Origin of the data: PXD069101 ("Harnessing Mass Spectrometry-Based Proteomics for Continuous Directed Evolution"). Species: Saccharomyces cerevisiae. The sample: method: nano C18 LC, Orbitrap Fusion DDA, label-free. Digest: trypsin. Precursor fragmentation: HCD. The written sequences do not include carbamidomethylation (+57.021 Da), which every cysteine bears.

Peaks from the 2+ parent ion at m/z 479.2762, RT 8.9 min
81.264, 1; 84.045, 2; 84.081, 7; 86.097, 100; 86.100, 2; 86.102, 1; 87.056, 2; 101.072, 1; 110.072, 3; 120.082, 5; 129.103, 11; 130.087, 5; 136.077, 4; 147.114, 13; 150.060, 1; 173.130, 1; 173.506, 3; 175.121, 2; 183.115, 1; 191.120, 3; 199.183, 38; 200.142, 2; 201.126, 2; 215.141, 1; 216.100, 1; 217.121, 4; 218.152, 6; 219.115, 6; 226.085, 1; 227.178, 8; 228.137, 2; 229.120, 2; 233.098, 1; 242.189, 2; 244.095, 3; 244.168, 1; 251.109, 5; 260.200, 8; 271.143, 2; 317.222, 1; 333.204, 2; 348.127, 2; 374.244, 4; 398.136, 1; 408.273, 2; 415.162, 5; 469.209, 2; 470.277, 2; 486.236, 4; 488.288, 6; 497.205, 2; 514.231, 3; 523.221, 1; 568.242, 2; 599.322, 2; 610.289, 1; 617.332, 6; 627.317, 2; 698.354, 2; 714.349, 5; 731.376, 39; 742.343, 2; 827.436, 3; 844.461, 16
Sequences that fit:
  ILNENGVAK [high, 99%]
Mods: none
Chemical formula: C41H72N12O14
Backbone bonds with an ion: 8 of 8
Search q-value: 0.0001
Protein match: Phosphoribosylformylglycinamidine synthase (ADE6, P38972)
Fragment ions: [(86.097, "immonium L/I"), (731.376, "y7"), (199.183, "a2"), (844.461, "y8"), (147.114, "y1"), (129.103, "y1-18"), (227.178, "b2"), (84.081, "immonium K-17"), (218.152, "y2"), (488.288, "y5"), (617.332, "y6"), (415.162, "int. NENG"), (714.349, "y7-17"), (130.087, "y1-17"), (374.244, "y4"), (244.095, "int. NE"), (827.436, "y8-17"), (599.322, "y6-18"), (228.137, "int. LN"), (84.045, "immonium E-18"), (200.142, "y2-18"), (201.126, "y2-17"), (271.143, "int. NGV"), (87.056, "immonium N"), (317.222, "y3"), (216.100, "int. NE-28"), (226.085, "int. NE-18")]